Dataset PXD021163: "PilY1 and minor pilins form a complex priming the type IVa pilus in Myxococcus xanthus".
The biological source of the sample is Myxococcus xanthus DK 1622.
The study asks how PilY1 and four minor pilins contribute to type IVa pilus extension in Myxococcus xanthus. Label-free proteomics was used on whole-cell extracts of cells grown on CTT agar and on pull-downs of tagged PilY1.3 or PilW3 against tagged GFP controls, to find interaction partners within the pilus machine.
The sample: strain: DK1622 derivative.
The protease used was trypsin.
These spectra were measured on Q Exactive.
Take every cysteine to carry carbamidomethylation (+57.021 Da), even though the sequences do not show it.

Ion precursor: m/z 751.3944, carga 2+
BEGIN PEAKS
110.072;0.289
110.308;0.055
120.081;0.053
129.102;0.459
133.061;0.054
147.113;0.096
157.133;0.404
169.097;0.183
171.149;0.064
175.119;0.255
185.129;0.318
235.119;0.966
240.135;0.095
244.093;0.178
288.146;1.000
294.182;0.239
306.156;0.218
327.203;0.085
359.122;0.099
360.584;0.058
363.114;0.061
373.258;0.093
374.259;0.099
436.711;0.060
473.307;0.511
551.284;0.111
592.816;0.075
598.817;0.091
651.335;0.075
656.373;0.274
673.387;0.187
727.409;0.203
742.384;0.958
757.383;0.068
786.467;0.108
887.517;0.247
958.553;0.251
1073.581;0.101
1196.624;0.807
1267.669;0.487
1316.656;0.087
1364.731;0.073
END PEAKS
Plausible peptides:
* HPAPAATEAPPSLSR (90%)
Elemental formula: C65H104N20O21
Precursor error: +3.8 ppm
Intensity explained: 57%
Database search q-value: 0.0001
Protein: Dioxygenase (MXAN_4050, Q1D545)
Taxon: Myxococcus xanthus
Neutral mass: 1500.774 Da
What each peak is: 110.072 is immonium H; 169.097 is internal PA; 175.119 is y1; 235.119 is b2; 240.135 is internal APA; 288.146 is b3-H2O; 306.156 is b3; 598.817 is y12²⁺; 656.373 is y6; 727.409 is y7; 742.384 is p-H2O²⁺; 1196.624 is y12; 1267.669 is y13
Probable second peptide in the scan: ALDQDATLAEPTKK (2+, m/z 750.90): 147.113 is y1; 185.129 is b2; 473.307 is y4; 673.387 is y6; 786.467 is y7; 887.517 is y8; 958.553 is y9; 1073.581 is y10